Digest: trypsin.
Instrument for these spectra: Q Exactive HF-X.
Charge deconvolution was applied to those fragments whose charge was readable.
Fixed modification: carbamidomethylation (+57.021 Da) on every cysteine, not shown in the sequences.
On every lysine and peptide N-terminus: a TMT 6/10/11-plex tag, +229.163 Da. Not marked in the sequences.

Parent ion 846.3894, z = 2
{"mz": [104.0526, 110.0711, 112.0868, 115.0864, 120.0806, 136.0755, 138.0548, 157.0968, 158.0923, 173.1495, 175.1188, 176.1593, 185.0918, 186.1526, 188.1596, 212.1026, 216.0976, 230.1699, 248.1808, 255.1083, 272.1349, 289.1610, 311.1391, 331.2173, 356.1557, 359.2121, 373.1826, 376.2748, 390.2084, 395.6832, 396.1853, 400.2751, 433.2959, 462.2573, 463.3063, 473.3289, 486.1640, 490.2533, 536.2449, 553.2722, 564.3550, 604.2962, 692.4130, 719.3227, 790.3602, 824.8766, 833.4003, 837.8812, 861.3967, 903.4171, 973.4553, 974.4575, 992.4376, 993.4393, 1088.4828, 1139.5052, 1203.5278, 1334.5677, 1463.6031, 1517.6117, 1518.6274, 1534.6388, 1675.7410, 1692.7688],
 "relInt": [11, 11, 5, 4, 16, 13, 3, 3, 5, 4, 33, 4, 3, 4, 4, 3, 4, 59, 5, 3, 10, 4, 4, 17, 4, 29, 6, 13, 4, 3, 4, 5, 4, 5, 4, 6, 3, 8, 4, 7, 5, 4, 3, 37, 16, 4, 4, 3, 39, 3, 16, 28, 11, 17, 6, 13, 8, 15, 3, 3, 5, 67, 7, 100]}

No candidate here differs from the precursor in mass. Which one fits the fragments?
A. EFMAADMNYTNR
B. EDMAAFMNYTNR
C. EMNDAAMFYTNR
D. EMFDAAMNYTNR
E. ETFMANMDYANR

C; EMNDAAMFYTNR.

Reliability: 0.99
Annotation: y1 175.1188, y2 289.1610, y3 390.2084, y4 553.2722, y8 973.4553, y9 1088.4828, b1 359.2121, b2 490.2533, b3 604.2962, b4 719.3227, b5 790.3602, b6 861.3967, b7 992.4376, b8 1139.5052, y1-NH3 158.0923, y2-NH3 272.1349, y3-NH3 373.1826, y4-NH3 536.2449, a1 331.2173, a2 462.2573, a6 833.4003, precursor-NH3++ 837.8812, int TN 216.0976, int FY 311.1391, immonium M 104.0526, immonium R-NH3 112.0868, immonium F 120.0806, immonium Y 136.0755, tag ion 230.1699